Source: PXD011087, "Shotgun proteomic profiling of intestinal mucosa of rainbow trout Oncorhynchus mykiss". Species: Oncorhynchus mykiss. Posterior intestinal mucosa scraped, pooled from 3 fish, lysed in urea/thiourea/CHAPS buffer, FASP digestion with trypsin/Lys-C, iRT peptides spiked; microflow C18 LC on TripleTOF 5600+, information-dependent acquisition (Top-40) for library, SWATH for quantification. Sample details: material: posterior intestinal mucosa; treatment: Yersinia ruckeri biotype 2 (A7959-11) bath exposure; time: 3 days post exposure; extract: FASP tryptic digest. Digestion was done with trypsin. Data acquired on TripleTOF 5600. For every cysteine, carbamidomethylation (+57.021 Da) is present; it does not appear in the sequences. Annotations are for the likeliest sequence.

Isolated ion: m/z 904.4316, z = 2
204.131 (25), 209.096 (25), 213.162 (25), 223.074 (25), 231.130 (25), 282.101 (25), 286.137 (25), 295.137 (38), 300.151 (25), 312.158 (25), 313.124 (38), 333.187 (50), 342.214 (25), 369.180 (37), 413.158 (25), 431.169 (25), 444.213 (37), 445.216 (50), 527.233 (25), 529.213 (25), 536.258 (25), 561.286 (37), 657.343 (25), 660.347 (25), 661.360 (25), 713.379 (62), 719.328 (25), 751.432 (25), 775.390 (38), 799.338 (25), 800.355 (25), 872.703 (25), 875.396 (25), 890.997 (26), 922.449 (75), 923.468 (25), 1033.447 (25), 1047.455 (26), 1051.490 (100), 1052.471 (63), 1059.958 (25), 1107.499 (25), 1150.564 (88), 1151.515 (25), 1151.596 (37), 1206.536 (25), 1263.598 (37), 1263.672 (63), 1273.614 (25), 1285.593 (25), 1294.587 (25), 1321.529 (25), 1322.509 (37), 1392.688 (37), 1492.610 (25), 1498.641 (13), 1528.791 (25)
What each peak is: y5 = 561.29; y6 = 660.35; y7 = 775.39; y8 = 922.45; y9 = 1051.49; y10 = 1150.56; y12 = 1392.69; y4-H2O = 444.21; int. VEG = 286.14
Proposed peptide: SVGDGEIVEFDVVEGEK
Chance of being right: 0.99
Modifications: none; Calculated monoisotopic mass: 1806.8523 Da; Precursor mass error: -2.0 ppm; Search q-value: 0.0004; Order taken from the database: S1-G5, E6-I7, V13-K17